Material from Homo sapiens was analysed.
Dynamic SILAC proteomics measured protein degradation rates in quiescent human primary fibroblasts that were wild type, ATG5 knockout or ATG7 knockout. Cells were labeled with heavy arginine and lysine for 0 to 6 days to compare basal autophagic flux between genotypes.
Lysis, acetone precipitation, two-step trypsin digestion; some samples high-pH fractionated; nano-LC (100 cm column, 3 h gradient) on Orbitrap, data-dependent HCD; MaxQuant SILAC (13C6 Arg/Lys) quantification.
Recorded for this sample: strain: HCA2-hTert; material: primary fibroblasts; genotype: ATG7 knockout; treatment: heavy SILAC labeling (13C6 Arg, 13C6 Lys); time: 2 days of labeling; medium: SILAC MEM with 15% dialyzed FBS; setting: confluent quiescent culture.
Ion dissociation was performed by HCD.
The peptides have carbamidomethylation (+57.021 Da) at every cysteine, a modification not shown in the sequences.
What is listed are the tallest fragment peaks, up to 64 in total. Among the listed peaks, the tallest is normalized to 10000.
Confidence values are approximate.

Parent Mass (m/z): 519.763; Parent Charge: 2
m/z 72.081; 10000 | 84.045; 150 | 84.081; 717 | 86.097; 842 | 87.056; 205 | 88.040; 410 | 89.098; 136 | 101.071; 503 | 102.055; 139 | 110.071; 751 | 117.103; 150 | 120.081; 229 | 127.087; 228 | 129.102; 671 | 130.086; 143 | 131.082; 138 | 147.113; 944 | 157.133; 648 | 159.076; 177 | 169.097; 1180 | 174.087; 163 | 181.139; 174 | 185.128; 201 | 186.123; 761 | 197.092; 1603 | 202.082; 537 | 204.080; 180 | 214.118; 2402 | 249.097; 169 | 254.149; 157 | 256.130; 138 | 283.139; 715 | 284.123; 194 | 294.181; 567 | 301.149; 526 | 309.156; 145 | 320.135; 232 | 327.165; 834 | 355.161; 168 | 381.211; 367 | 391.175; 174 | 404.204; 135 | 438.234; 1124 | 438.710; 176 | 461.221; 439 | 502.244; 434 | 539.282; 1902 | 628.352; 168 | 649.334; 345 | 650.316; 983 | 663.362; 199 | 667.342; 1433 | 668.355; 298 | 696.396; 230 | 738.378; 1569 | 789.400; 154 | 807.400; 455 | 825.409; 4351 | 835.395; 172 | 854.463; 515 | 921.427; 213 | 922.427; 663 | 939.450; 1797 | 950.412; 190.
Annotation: 72.081 imm. V, 84.045 imm. Q-NH3, 84.081 imm. K-NH3, 87.056 imm. N, 101.071 imm. Q, 120.081 imm. F, 129.102 y1-H2O, 130.086 y1-NH3, 131.082 SA-CO internal, 147.113 y1, 159.076 SA internal, 174.087 NS-CO internal, 186.123 a2, 197.092 b2-NH3, 202.082 NS internal, 214.118 b2, 283.139 b3-H2O, 284.123 b3-NH3, 294.181 y2, 301.149 b3, 355.161 b4-NH3, 381.211 y3, 404.204 y8-H2O^2, 438.234 y4, 461.221 y9-H2O^2, 539.282 y5, 649.334 y6-H2O, 650.316 y6-NH3, 667.342 y6, 738.378 y7, 807.400 y8-H2O, 825.409 y8, 922.427 y9-NH3, 939.450 y9
Best candidate: VNSAQTGSFK
Conf.: 0.99
Modified residues: none
Molecular formula: C44H71N13O16
Monoisotopic mass: 1037.5142 Da
Intensity explained: 79%
Source protein: ATP synthase F(0) complex subunit g, mitochondrial (ATP5MG, O75964)
Neutral mass: 1037.511 Da
Residues whose order the peaks leave open: none